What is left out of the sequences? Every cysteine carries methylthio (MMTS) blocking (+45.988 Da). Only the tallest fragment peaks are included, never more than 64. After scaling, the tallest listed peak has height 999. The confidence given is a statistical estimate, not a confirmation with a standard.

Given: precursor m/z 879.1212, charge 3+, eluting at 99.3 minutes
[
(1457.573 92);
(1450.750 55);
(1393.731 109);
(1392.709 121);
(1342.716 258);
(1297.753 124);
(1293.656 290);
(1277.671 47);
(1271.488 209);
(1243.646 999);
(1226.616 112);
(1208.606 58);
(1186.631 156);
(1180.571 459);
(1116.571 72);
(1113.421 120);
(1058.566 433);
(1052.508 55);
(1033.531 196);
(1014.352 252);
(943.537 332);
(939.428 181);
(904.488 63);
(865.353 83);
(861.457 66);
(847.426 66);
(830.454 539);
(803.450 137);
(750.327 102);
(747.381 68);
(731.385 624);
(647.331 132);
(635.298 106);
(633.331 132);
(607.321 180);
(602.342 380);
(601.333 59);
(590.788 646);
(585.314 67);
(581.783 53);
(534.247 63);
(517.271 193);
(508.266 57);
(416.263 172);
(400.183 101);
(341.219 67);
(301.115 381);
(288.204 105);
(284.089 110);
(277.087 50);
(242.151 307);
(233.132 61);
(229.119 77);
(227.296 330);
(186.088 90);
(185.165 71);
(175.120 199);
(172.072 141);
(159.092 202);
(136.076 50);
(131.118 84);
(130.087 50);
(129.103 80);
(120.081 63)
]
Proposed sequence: LQVEHPVTEM(ox)IVGQDLVEWQIR (99%)
Calculated monoisotopic mass: 2634.3476 Da
Bond coverage: 18 of 21
Neutral mass: 2634.342 Da
Peaks accounted for: immonium W at 159.092, y1 at 175.120, internal GQ at 186.088, internal VE at 229.119, b2 at 242.151, internal EM(ox) at 277.087, y2 at 288.204, internal GQD at 301.115, b3 at 341.219, internal VGQD at 400.183, y3 at 416.263, b9-H2O++ at 508.266, b9++ at 517.271, b10-H2O++ at 581.783, y4-NH3 at 585.314, b10++ at 590.788, y4 at 602.342, b5 at 607.321, b11++ at 647.331, y5 at 731.385, b7 at 803.450, y6 at 830.454, b8 at 904.488, y7 at 943.537, b9 at 1033.531, y8 at 1058.566, b10-CH4SO at 1116.571, b10 at 1180.571, y9 at 1186.631, y10-NH3 at 1226.616, y10 at 1243.646, b11 at 1293.656, y11 at 1342.716

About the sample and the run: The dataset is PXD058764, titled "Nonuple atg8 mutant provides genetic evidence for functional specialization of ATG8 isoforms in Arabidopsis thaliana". Sample source (organism): Arabidopsis thaliana. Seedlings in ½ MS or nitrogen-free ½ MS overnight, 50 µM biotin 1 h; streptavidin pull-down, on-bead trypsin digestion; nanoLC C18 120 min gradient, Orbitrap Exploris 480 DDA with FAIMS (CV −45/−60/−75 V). The sample: strain: Col-0; material: seedlings, 7-day-old; extract: streptavidin pull-down of biotinylated proteins, on-bead trypsin digest. Peptides were produced with trypsin as the protease. The mass spectrometer used was Orbitrap Exploris 480, with HCD as the fragmentation method.